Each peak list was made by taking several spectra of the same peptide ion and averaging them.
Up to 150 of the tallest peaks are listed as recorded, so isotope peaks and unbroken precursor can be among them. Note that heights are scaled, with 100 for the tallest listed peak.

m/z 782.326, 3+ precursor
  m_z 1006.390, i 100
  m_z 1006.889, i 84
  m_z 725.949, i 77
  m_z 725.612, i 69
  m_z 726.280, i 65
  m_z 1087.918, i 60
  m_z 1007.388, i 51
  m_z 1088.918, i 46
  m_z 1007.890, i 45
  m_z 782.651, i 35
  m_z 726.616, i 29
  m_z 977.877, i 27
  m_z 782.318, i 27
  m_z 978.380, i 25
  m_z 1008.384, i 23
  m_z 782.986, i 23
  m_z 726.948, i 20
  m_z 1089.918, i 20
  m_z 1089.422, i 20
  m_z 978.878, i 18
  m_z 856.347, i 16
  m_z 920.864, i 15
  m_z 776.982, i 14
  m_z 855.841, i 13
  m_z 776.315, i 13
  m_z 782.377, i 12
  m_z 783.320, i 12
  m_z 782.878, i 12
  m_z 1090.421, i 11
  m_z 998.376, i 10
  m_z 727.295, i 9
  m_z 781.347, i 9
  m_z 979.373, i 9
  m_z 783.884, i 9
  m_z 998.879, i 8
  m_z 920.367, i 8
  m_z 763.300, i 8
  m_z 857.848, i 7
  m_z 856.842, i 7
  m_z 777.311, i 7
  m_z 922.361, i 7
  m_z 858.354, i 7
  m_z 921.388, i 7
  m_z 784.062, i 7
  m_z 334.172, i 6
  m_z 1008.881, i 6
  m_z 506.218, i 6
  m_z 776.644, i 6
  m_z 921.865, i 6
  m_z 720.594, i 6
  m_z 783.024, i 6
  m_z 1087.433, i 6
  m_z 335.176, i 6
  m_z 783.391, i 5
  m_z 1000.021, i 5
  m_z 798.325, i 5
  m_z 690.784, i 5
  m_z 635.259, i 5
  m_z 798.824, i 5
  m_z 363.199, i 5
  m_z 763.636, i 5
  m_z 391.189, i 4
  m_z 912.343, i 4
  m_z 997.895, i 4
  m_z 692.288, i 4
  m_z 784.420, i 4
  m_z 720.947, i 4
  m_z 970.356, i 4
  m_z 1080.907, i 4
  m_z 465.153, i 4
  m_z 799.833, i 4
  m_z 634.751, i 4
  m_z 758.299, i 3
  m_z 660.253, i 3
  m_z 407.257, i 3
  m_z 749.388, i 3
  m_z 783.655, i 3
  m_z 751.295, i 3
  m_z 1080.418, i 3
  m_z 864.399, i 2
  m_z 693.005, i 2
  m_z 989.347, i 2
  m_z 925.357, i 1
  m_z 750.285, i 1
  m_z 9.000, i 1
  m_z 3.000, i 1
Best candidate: GLYGDEDTNGHVDNMC[+57.0215]C[+57.0215]FIK (good)
Modifications: carbamidomethylation on C16 and carbamidomethylation on C17
Molecular formula: C97H145N27O35S3
Bond coverage: 10 of 19
Peak annotations:
  334.172 b3
  363.199 a4
  391.189 b4
  407.257 y3
  465.153 internal YGDE
  506.218 b5
  635.259 b6
  690.784 y11++
  725.612 y18+++
  725.949 y18+++ isotope
  726.280 y18+++ 2nd isotope
  726.616 y18+++ 3rd isotope
  750.285 b7
  763.300 y19+++
  763.636 y19+++ isotope
  776.315 prec-H2O+++
  776.644 prec-H2O+++ isotope
  776.982 prec-H2O+++ 2nd isotope
  777.311 prec-H2O+++ 3rd isotope
  782.318 prec+++
  782.651 prec+++ isotope
  782.986 prec+++ 2nd isotope
  783.320 prec+++ 3rd isotope
  798.325 y13++
  798.824 y13++ isotope
  855.841 y14++
  856.347 y14++ isotope
  856.842 y14++ 2nd isotope
  920.367 y15++
  920.864 y15++ isotope
  977.877 y16++
  978.380 y16++ isotope
  978.878 y16++ 2nd isotope
  979.373 y16++ 3rd isotope
  1006.390 y17++
  1006.889 y17++ isotope
  1007.388 y17++ 2nd isotope
  1007.890 y17++ 3rd isotope
  1087.433 y8
  1087.918 y18++

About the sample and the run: Origin (species): Zea mays. Fragmentation by CID.